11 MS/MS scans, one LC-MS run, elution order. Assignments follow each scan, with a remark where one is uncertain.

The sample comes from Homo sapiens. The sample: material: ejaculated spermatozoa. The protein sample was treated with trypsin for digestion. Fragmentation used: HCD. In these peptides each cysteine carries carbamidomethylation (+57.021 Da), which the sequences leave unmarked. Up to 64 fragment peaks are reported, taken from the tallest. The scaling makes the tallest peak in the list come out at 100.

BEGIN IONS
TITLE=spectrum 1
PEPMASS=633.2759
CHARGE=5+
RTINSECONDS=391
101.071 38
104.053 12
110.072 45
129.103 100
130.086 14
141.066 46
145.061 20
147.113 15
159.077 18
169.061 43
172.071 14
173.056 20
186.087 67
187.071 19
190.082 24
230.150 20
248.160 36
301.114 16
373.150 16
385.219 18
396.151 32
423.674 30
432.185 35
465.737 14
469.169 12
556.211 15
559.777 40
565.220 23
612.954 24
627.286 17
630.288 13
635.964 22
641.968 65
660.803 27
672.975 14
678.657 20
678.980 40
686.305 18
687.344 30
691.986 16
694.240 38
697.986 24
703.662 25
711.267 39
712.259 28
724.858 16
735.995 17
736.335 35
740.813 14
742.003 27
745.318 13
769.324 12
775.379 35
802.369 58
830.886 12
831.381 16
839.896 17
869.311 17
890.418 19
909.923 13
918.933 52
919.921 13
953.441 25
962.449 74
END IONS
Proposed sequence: ANSEHN[+0.9840]GPMDGQSGTETKSDSTKDSSQHTK
Probability correct: 0.95
Formula: C123H196N40O56S
Precursor error: -0.3 ppm
Backbone bonds with an ion: 19 of 29
Species: Homo sapiens
Peak assignments:
- 101.071: immonium Q
- 104.053: immonium M
- 110.072: immonium H
- 129.103: y1-H2O
- 130.086: y1-NH3
- 141.066: internal GT-H2O
- 145.061: internal SG
- 147.113: y1
- 159.077: internal GT
- 169.061: b2-NH3
- 173.056: internal N[+0.9840]G
- 186.087: b2
- 230.150: y2-H2O
- 248.160: y2
- 301.114: internal DGQ
- 385.219: y3
- 396.151: b8-NH3++
- 465.737: y8++
- 469.169: internal SEHN[+0.9840]
- 556.211: b11++
- 559.777: y10++
- 612.954: y17+++
- 641.968: y18+++
- 660.803: y12++
- 687.344: y6
- 694.240: b7-NH3
- 703.662: y20+++
- 711.267: b7
- 724.858: y13++
- 742.003: y21+++
- 775.379: y14++
- 802.369: y7
- 830.886: y15-H2O++
- 831.381: y15-NH3++
- 839.896: y15++
- 890.418: y16++
- 909.923: y17-H2O++
- 918.933: y17++
- 953.441: y18-H2O++
- 962.449: y18++

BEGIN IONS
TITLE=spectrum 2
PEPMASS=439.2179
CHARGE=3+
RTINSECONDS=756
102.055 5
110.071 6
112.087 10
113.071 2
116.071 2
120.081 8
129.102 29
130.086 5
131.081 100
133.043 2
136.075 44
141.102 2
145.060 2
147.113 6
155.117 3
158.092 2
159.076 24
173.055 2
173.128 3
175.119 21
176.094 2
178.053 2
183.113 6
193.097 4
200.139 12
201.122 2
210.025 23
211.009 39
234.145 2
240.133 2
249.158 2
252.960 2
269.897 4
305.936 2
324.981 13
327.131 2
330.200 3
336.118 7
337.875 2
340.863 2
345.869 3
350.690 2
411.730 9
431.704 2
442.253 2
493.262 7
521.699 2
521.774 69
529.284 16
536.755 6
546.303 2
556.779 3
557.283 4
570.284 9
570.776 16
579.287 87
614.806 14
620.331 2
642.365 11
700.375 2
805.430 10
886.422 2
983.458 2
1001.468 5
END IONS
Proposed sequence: SAN[+0.9840]GYYLSQRR
Probability correct: 0.99
Formula: C56H86N18O19
Precursor error: +0.2 ppm
Backbone bonds with an ion: 7 of 10
Species: Homo sapiens
Peak assignments:
- 112.087: immonium R-NH3
- 131.081: a2
- 136.075: immonium Y
- 145.060: internal N[+0.9840]G-CO
- 158.092: y1-NH3
- 159.076: b2
- 173.055: internal N[+0.9840]G
- 173.128: internal LS-CO
- 175.119: y1
- 183.113: internal LS-H2O
- 201.122: internal LS
- 327.131: internal YY
- 330.200: y5++
- 336.118: internal N[+0.9840]GY
- 411.730: y6++
- 442.253: y3-NH3
- 493.262: y7++
- 521.774: y8++
- 529.284: y4-NH3
- 570.284: y9-H2O++
- 570.776: y9-NH3++
- 579.287: y9++
- 614.806: y10++
- 642.365: y5-NH3
- 805.430: y6-NH3

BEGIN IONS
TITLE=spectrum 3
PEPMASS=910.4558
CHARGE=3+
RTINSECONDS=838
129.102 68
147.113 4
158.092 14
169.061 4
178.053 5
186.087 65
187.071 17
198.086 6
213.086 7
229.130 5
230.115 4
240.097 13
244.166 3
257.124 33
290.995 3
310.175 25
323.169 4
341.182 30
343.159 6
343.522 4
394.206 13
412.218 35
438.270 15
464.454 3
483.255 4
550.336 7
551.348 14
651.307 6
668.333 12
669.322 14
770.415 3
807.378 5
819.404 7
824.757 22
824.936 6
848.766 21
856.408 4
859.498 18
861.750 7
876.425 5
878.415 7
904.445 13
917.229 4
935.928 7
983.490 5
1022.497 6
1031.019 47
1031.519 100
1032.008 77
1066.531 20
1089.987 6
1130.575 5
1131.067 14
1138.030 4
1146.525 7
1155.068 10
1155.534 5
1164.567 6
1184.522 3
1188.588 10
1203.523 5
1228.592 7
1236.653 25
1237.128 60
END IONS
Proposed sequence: NAAPDKAPGSGDRVSGSSQ[+0.9840]SPPNLKYK
Probability correct: 0.90
Formula: C115H185N35O42
Precursor error: +1.4 ppm
Backbone bonds with an ion: 11 of 26
Species: Homo sapiens
Peak assignments:
- 129.102: y1-H2O
- 147.113: y1
- 158.092: a2
- 169.061: b2-NH3
- 186.087: b2
- 213.086: internal PD
- 229.130: a3
- 240.097: b3-NH3
- 257.124: b3
- 310.175: y2
- 341.182: internal PDK
- 412.218: internal APDK
- 438.270: y3
- 550.336: internal PPNLK
- 551.348: y4
- 651.307: b7-NH3
- 668.333: b7
- 824.936: y15++
- 859.498: y7
- 904.445: precursor-H2O+++
- 935.928: b20++
- 1022.497: y20-H2O++
- 1031.519: y20++
- 1089.987: b23++
- 1131.067: y22++
- 1138.030: b24-NH3++
- 1146.525: b24++
- 1188.588: y23++
- 1228.592: y24-NH3++
- 1237.128: y24++

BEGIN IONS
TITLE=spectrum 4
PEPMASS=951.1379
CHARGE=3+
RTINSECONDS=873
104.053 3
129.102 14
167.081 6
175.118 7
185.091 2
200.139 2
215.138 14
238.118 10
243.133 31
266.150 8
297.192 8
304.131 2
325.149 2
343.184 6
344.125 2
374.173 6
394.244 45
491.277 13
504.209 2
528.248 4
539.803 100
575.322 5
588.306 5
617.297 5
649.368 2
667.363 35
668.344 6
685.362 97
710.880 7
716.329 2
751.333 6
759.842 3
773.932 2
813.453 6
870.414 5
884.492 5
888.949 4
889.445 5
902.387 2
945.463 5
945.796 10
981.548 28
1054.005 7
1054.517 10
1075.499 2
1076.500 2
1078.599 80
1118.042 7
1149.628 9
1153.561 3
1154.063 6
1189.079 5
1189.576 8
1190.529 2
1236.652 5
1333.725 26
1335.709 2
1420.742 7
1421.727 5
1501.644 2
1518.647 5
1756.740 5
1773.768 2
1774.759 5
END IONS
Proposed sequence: LEMTAAKNTN[+0.9840]NNQSPSAPPAKPPSTQR
Probability correct: 0.60
Runners-up: LEMTAAKN[+0.9840]TNNNQSPSAPPAKPPSTQR (0.25)
These differ only in where the modification sits.
Species: Homo sapiens
Peak assignments under the best match:
- 104.053: immonium M
- 167.081: internal SP-H2O
- 175.118: y1
- 185.091: internal SP
- 200.139: internal AK
- 215.138: a2
- 243.133: b2
- 266.150: internal APP
- 297.192: internal PAK
- 304.131: internal MTA
- 343.184: y6++
- 374.173: b3
- 394.244: internal PPAK
- 491.277: y9++
- 528.248: b5-H2O
- 539.803: y10++
- 575.322: y11++
- 588.306: y5
- 617.297: b6
- 667.363: y13++
- 668.344: y6-NH3
- 685.362: y6
- 710.880: y14++
- 716.329: b13++
- 751.333: b14-NH3++
- 759.842: b14++
- 813.453: y7
- 884.492: y8
- 888.949: y17++
- 889.445: y17++ iso1
- 945.463: precursor-NH3+++
- 945.796: precursor-NH3+++ iso1
- 981.548: y9
- 1054.005: y20++
- 1075.499: b10
- 1076.500: b10 iso1
- 1078.599: y10
- 1118.042: y21++
- 1149.628: y11
- 1153.561: y22++
- 1154.063: y22++ iso1
- 1189.079: y23++
- 1189.576: y23++ iso1
- 1236.652: y12
- 1333.725: y13
- 1420.742: y14
- 1501.644: b14-NH3

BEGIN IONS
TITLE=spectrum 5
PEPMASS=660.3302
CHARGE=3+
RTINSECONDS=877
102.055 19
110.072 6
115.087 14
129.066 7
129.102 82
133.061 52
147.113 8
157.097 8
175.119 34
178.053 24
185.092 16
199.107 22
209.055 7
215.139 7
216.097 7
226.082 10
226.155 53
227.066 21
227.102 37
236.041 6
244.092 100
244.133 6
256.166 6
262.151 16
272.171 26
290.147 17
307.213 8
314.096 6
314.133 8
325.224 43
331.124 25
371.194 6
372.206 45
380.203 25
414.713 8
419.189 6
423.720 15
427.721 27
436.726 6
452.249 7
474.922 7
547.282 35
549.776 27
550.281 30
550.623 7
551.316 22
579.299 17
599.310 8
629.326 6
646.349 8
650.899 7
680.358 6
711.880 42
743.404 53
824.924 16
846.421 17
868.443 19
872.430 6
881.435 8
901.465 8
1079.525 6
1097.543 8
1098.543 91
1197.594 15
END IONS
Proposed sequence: DQSPEPKVPEQ[+0.9840]PVKEDR
Probability correct: 0.99
Formula: C84H135N23O32
Precursor error: +2.2 ppm
Backbone bonds with an ion: 12 of 16
Species: Homo sapiens
Peak assignments:
- 102.055: immonium E
- 157.097: internal SP-CO
- 175.119: y1
- 185.092: internal SP
- 199.107: internal PE-CO
- 216.097: a2
- 226.082: b2-H2O
- 226.155: internal PK
- 227.066: b2-NH3
- 227.102: internal PE
- 244.092: b2
- 290.147: y2
- 314.096: b3-NH3
- 314.133: internal SPE
- 325.224: internal PKV
- 331.124: b3
- 372.206: y6++
- 419.189: y3
- 427.721: y7-H2O++
- 436.726: y7++
- 452.249: internal PEPK
- 547.282: y4
- 549.776: y9++
- 550.281: y9++ iso1
- 551.316: internal PEPKV
- 579.299: y15+++
- 599.310: y10++
- 629.326: y5-NH3
- 646.349: y5
- 680.358: internal PKVPEQ[+0.9840]
- 711.880: y12++
- 743.404: y6
- 824.924: y14++
- 868.443: y15++
- 881.435: b8
- 1098.543: y9
- 1197.594: y10

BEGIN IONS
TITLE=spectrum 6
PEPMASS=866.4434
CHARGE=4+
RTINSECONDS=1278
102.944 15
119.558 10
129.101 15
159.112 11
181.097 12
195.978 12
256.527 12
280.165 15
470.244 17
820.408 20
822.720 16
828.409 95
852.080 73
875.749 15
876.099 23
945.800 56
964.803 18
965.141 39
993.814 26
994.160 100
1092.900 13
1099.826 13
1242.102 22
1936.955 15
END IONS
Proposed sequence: SVPTVSGPLAAPPPEQEGVQRPPRGSQSADTHGR
Probability correct: 0.60
Peak assignments:
- 159.112: a2
- 470.244: y4
- 828.409: y23+++
- 852.080: y24+++
- 875.749: y25+++
- 945.800: y27+++
- 964.803: y28+++
- 965.141: y28+++ iso1
- 993.814: y29+++
- 1092.900: y32+++
- 1242.102: y23++

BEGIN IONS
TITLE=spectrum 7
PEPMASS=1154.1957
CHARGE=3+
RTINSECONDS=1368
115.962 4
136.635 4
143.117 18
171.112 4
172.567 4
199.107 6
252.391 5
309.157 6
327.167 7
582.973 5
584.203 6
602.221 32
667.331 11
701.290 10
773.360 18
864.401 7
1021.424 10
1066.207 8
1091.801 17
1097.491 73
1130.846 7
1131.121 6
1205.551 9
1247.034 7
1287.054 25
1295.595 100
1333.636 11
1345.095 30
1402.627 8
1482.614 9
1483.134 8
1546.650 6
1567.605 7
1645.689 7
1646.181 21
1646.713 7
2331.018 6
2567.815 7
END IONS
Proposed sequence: AVPTQCDVPPNSRFDCAPDKAITQEQCEAR
Probability correct: 0.60
Peak assignments:
- 143.117: a2
- 171.112: b2
- 199.107: internal PT
- 602.221: internal PTQCD
- 667.331: y11++
- 701.290: internal PTQCDV
- 773.360: y13++
- 1021.424: y8
- 1097.491: y28+++
- 1205.551: y10
- 1247.034: y21++
- 1287.054: y22-NH3++
- 1295.595: y22++
- 1333.636: y11
- 1345.095: y23++
- 1402.627: y24++
- 1546.650: y26++

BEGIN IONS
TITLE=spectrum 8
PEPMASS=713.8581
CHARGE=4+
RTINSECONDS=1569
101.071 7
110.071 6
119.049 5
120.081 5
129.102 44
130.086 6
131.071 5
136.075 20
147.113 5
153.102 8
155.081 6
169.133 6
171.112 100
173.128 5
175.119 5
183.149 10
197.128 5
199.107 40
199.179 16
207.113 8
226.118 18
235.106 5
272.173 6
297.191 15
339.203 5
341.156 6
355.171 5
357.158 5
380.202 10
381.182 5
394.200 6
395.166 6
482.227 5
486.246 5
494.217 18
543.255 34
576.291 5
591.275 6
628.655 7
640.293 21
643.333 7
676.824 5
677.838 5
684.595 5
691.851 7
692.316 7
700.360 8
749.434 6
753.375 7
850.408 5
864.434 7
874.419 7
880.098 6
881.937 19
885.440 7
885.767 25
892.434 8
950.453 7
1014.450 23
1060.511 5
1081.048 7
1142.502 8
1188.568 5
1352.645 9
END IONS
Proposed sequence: TPPQMHPVTTPAKNPLQTCLSATM[+15.9949]SK
Probability correct: 0.90
Formula: C121H202N34O39S3
Precursor error: +0.1 ppm
Backbone bonds with an ion: 11 of 25
Species: Homo sapiens
Peak assignments:
- 101.071: immonium Q
- 110.071: immonium H
- 129.102: y1-H2O
- 130.086: y1-NH3
- 147.113: y1
- 169.133: internal PV-CO
- 171.112: a2
- 197.128: internal PV
- 199.107: b2
- 226.118: internal PQ
- 297.191: internal PAK
- 339.203: internal PLQ
- 357.158: internal PQM
- 381.182: y3
- 482.227: y4
- 486.246: b9-H2O++
- 494.217: internal PQMH
- 640.293: y6
- 676.824: y12++
- 692.316: b6
- 753.375: y7
- 881.937: y16++
- 885.440: y24+++
- 950.453: y9-CH4SO
- 1014.450: y9
- 1081.048: y20++
- 1142.502: y10
- 1352.645: y12

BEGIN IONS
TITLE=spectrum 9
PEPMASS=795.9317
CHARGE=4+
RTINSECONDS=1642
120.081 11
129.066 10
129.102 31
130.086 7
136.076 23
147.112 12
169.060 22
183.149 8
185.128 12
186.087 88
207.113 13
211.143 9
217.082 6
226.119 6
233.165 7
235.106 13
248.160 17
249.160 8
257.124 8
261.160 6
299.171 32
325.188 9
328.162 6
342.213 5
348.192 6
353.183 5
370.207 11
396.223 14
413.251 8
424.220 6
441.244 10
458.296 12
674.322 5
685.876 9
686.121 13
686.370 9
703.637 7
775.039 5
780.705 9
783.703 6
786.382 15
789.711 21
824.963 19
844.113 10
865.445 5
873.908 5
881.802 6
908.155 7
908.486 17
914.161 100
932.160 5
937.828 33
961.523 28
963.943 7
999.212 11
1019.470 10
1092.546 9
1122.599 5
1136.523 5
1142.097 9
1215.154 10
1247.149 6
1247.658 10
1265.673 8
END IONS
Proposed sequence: GQLAAPLTNASSQRHPPCLSQRPLAAPLTK
Probability correct: 0.90
Formula: C137H230N44O41S
Precursor error: -0.3 ppm
Backbone bonds with an ion: 12 of 29
Species: Homo sapiens
Peak assignments:
- 129.102: y1-H2O
- 130.086: y1-NH3
- 147.112: y1
- 169.060: b2-NH3
- 183.149: internal PL-CO
- 185.128: internal LA
- 186.087: b2
- 211.143: internal PL
- 248.160: y2
- 299.171: b3
- 342.213: a4
- 353.183: b4-NH3
- 370.207: b4
- 413.251: a5
- 424.220: b5-NH3
- 441.244: b5
- 458.296: y4
- 824.963: y15++
- 844.113: y23+++
- 881.802: y24+++
- 908.486: b26+++
- 914.161: y25+++
- 937.828: y26+++
- 961.523: y27+++
- 999.212: y28+++
- 1122.599: y20++
- 1215.154: y22++
- 1265.673: y23++

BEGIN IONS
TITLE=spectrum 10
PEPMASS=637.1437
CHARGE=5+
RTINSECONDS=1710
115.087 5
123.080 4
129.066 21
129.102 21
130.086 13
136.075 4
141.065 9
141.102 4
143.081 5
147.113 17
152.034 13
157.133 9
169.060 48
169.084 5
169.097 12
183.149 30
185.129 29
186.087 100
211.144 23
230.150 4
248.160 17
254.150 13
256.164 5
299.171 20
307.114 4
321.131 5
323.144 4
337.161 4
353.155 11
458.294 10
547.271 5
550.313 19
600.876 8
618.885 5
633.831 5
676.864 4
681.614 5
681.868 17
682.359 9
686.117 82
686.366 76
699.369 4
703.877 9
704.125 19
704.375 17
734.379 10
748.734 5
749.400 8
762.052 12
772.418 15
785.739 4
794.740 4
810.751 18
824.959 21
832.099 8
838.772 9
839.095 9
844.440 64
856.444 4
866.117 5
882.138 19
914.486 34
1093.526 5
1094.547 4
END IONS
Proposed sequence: GQLAAPLTN[+0.9840]ASSQRHPPCLSQRPLAAPLTK
Probability correct: 0.60
Runners-up: GQLAAPLTNASSQ[+0.9840]RHPPCLSQRPLAAPLTK (0.25)
These differ only in where the modification sits.
Species: Homo sapiens
Peak assignments under the best match:
- 115.087: internal AA-CO
- 129.102: y1-H2O
- 130.086: y1-NH3
- 141.102: internal AP-CO
- 143.081: internal AA
- 147.113: y1
- 157.133: internal LA-CO
- 169.060: b2-NH3
- 169.097: internal AP
- 183.149: internal PL-CO
- 185.129: internal LA
- 186.087: b2
- 211.144: internal PL
- 230.150: y2-H2O
- 248.160: y2
- 256.164: y5-H2O++
- 299.171: b3
- 458.294: y4
- 550.313: y15+++
- 748.734: y20+++
- 772.418: y21+++
- 810.751: y22+++
- 824.959: y15++
- 844.440: y23+++
- 882.138: y24+++
- 914.486: y25+++
- 1094.547: b12-H2O

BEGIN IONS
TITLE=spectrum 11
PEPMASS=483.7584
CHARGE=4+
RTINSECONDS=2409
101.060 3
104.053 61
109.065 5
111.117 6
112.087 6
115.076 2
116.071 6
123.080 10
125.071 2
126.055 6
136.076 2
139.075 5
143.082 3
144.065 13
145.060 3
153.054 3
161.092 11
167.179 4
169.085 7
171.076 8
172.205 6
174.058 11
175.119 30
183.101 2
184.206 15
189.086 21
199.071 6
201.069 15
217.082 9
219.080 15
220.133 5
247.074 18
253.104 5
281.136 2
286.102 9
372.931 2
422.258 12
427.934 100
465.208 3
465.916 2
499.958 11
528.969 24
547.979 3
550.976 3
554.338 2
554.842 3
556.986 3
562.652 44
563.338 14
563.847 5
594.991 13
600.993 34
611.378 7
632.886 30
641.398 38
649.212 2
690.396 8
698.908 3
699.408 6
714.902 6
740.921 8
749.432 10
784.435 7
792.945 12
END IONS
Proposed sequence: MDTSTDPVRVLSWLRR
Probability correct: 0.90
Formula: C83H138N26O25S
Precursor error: -0.1 ppm
Backbone bonds with an ion: 7 of 15
Species: Homo sapiens
Peak assignments:
- 104.053: immonium M
- 112.087: immonium R-NH3
- 161.092: internal TS-CO
- 171.076: internal TS-H2O
- 175.119: y1
- 189.086: internal TS
- 199.071: internal DT-H2O
- 217.082: internal DT
- 219.080: a2
- 247.074: b2
- 427.934: y10+++
- 499.958: y12+++
- 528.969: y13+++
- 562.652: y14+++
- 600.993: y15+++
- 632.886: y10-NH3++
- 641.398: y10++
- 690.396: y11-NH3++
- 698.908: y11++
- 699.408: y5-H2O
- 740.921: y12-NH3++
- 749.432: y12++
- 784.435: y13-NH3++
- 792.945: y13++